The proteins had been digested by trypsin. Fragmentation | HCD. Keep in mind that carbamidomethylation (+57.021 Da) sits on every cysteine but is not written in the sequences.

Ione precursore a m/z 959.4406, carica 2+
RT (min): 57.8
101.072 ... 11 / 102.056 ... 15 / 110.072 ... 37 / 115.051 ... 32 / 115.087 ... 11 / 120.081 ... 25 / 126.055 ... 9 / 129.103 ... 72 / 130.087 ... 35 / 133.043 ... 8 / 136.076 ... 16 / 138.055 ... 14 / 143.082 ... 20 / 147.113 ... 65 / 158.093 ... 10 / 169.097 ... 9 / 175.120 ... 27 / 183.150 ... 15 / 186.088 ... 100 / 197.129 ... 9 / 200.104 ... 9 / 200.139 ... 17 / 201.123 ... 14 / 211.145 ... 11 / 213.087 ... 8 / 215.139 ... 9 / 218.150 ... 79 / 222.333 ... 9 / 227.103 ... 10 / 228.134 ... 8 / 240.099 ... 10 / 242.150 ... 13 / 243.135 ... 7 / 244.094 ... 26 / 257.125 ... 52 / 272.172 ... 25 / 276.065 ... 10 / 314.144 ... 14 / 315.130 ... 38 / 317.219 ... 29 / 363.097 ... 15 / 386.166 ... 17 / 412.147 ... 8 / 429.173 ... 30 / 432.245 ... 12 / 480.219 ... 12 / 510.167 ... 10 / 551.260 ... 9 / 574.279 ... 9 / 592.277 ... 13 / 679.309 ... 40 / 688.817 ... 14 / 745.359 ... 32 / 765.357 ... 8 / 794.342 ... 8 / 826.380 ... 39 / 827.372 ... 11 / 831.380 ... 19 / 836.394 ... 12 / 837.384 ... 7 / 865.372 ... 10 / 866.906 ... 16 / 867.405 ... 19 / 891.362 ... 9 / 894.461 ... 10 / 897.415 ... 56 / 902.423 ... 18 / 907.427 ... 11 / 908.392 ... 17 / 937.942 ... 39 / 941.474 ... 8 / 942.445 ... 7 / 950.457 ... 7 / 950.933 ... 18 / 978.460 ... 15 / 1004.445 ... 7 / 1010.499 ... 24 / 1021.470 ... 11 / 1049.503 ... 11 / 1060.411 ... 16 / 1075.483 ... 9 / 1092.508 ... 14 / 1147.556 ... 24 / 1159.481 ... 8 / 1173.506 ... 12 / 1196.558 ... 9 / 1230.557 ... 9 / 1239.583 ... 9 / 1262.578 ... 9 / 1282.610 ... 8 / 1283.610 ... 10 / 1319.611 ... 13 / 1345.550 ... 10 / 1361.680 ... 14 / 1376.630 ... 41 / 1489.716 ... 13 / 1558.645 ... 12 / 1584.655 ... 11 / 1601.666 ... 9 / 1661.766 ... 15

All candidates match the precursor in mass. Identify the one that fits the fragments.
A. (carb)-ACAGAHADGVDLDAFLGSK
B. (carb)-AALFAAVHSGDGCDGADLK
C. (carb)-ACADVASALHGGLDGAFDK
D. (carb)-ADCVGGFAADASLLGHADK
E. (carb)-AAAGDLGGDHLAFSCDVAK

E

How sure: 0.99
Interpreted peaks: 110.072 [imm(H)] | 115.051 [b1] | 115.087 [int AA-CO] | 120.081 [imm(F)] | 129.103 [y1-H2O] | 130.087 [y1-NH3] | 133.043 [imm(C(cam))] | 143.082 [int AA] | 147.113 [y1] | 158.093 [a2] | 186.088 [b2] | 200.104 [int AAG] | 200.139 [y2-H2O] | 201.123 [y2-NH3] | 218.150 [y2] | 228.134 [int LGG] | 244.094 [int AGD] | 257.125 [b3] | 276.065 [int CD] | 314.144 [b4] | 315.130 [int AAGD] | 317.219 [y3] | 363.097 [int SCD] | 429.173 [b5] | 432.245 [y4] | 510.167 [int FSCD] | 574.279 [y10^2+] | 592.277 [y5] | 679.309 [y6] | 688.817 [y13^2+] | 745.359 [y14^2+] | 826.380 [y7] | 831.380 [y16^2+] | 866.906 [y17^2+] | 867.405 [y17^2+ iso1] | 897.415 [y8] | 902.423 [y18^2+] | 908.392 [b10] | 950.933 [precursor-NH3^2+] | 1010.499 [y9] | 1021.470 [b11] | 1092.508 [b12] | 1147.556 [y10] | 1239.583 [b13] | 1262.578 [y11] | 1319.611 [y12] | 1376.630 [y13] | 1489.716 [y14] | 1601.666 [b16] | 1661.766 [y16]